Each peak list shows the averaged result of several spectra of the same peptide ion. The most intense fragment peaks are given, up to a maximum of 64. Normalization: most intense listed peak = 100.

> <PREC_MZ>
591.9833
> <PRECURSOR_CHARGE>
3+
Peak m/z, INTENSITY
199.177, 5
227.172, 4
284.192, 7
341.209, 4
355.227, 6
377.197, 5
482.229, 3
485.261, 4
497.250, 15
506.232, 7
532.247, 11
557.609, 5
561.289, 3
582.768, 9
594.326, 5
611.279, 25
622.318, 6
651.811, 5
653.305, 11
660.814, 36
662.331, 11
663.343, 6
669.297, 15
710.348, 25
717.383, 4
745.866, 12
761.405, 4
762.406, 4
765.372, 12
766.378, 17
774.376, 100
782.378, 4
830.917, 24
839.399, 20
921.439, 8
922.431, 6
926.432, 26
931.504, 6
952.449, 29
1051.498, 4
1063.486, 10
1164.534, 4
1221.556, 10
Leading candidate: LLGAVVGTHSGLGDAHNR
Est. probability: 99%
Modified residues: none
Molecular formula: C75H124N26O24
Backbone bonds with an ion: 13 of 17
Residues whose order the peaks leave open: G13-D14, A15-R18
Assignments: a2 (199.177); b2 (227.172); b3 (284.192); internal-LGAV (341.209); b4 (355.227); y4 (497.250); y10++ (532.247); y11++ (582.768); y12++ (611.279); y13-H2O++ (651.811); y13++ (660.814); y6 (669.297); y14++ (710.348); y15++ (745.866); y16++ (774.376); y7 (782.378); y17++ (830.917); y8 (839.399); y9 (926.432); y10 (1063.486); y11 (1164.534); y12 (1221.556)

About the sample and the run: The origin of the sample is Zea mays. Fragment ions were generated by CID.